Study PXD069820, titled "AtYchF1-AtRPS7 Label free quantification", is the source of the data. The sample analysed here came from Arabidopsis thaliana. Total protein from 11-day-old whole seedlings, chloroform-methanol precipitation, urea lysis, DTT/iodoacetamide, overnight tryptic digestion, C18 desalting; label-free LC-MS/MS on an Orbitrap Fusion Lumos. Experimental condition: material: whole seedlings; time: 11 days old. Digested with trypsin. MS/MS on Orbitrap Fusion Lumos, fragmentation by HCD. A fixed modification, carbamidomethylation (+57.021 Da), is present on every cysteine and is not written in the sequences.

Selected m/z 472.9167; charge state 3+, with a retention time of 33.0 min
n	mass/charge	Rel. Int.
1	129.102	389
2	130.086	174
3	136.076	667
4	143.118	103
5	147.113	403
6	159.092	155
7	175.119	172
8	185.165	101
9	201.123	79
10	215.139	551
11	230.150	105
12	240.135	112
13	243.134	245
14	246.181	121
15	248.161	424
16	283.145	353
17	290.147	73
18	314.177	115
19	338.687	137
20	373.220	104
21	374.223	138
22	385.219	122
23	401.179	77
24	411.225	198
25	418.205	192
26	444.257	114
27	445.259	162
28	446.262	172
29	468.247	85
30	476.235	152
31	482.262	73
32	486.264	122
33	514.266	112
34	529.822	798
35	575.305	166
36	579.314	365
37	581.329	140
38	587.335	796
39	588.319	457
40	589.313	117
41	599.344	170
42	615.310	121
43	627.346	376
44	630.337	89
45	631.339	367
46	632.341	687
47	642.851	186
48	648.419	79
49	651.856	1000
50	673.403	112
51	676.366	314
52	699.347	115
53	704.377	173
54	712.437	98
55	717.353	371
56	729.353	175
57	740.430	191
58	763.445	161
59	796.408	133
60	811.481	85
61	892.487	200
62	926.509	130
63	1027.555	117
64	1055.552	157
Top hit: TRDLENLVDDVK
Confidence: very likely, 90%
Modifications: none; Calculated mass: 1415.7256 Da; Error: +1.9 ppm; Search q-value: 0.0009; Measured neutral mass: 1415.728 Da
Assigned peaks:
y1 +K 147.113
y2 +V 246.181
y4 +DD 476.235
y5 +V 575.305
b4 486.264
b5 +E 615.310
b6 +N 729.353
y1-H2O 129.102
y1-NH3 130.086
y9-NH3²⁺ 514.266
Likely interfering peptide: LEDLRIPPAYTK, charge 3, m/z 472.60; its peaks: b2 243.134, y2 248.161, y3 411.225, y4 482.262, y5 579.314, b5 627.346, y6 676.366, b6 740.430